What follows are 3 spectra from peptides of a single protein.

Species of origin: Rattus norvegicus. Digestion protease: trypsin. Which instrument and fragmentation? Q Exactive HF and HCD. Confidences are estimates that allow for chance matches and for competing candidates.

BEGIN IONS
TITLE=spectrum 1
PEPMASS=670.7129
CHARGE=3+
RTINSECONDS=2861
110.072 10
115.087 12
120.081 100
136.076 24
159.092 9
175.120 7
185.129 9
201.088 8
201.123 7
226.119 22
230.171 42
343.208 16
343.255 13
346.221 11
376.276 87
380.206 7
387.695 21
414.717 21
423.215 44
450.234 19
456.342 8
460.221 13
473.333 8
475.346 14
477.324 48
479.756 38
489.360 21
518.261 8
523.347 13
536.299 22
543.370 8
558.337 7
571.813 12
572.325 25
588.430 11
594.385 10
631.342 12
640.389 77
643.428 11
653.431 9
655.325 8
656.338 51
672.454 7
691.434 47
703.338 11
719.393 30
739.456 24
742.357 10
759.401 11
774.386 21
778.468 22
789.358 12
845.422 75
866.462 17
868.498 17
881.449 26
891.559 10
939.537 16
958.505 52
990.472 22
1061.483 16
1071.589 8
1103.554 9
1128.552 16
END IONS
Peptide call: (tmt)-AEGSEAALLAEVYTK(tmt)
Estimated probability: 0.99
Could also be: n/a
What each peak is:
ion	m/z
y1	376.276
y2	477.324
y3	640.389
y4	739.456
y5	868.498
y6	939.537
b6	774.386
b7	845.422
b8	958.505
b9	1071.589
imm(Y)	136.076
tag ion	230.171
Likely co-fragmented peptide: (tmt)-VGGEFFFDPQPTDAPR/3 at m/z 670.34, with y1 175.120, y3 343.208, b4 572.325, y6 656.338, b5 719.393, b6 866.462, y8 881.449, b8 1128.552

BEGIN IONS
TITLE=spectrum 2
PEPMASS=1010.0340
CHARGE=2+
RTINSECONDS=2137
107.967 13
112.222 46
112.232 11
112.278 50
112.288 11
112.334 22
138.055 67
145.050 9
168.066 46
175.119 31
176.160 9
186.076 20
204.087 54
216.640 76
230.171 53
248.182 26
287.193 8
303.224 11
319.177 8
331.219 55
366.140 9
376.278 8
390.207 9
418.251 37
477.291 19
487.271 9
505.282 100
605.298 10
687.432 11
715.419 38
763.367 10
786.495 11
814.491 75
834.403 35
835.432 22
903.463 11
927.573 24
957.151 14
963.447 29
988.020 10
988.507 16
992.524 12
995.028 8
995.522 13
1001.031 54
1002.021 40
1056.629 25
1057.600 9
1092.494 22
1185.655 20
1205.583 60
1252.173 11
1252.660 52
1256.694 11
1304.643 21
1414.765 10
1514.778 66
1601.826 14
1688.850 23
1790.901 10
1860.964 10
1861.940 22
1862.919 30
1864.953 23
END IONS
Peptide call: (tmt)-TSSPLVLEEASASQAGSR
Estimated probability: 0.99
Could also be: n/a
What each peak is:
ion	m/z
y1	175.119
y3	319.177
y4	390.207
y6	605.298
y8	763.367
y9	834.403
y10	963.447
y11	1092.494
y12	1205.583
y13	1304.643
y15	1514.778
y16	1601.826
y17	1688.850
b1	331.219
b2	418.251
b3	505.282
b5	715.419
b6	814.491
b7	927.573
b8	1056.629
b9	1185.655
b10	1256.694
b12	1414.765
b3-H2O	487.271
a1	303.224
a3	477.291
a6	786.495
precursor-H2O^2	1001.031
tag ion	230.171

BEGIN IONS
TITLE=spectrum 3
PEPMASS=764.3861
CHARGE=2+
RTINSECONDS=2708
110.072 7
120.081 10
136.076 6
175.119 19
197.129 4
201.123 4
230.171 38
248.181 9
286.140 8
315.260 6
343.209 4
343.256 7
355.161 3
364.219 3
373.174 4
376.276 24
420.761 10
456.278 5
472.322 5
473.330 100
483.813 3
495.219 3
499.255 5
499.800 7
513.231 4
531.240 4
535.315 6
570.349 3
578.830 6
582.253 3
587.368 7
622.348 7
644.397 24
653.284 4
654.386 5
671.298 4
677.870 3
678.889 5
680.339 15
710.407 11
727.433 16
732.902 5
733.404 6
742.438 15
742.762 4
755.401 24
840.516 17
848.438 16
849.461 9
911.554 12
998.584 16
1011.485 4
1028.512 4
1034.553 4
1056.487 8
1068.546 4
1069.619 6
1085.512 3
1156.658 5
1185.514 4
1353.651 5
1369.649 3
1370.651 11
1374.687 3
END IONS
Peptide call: (tmt)-IENFDVSFGDR
Estimated probability: 0.99
Could also be: n/a
What each peak is:
ion	m/z
y1	175.119
y6	680.339
y9	1056.487
y10	1185.514
b1	343.256
b4	733.404
b5	848.438
b7	1034.553
b10	1353.651
a1	315.260
imm(F)	120.081
tag ion	230.171

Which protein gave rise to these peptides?
ATP-binding cassette sub-family F member 3 (Abcf3, Q66H39).

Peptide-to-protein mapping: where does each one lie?
TSSPLVLEEASASQAGSR (145-162), IENFDVSFGDR (180-190), AEGSEAALLAEVYTK (280-294).

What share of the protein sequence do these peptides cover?
Residues covered: 44; residues in the protein: 709; coverage: 6%.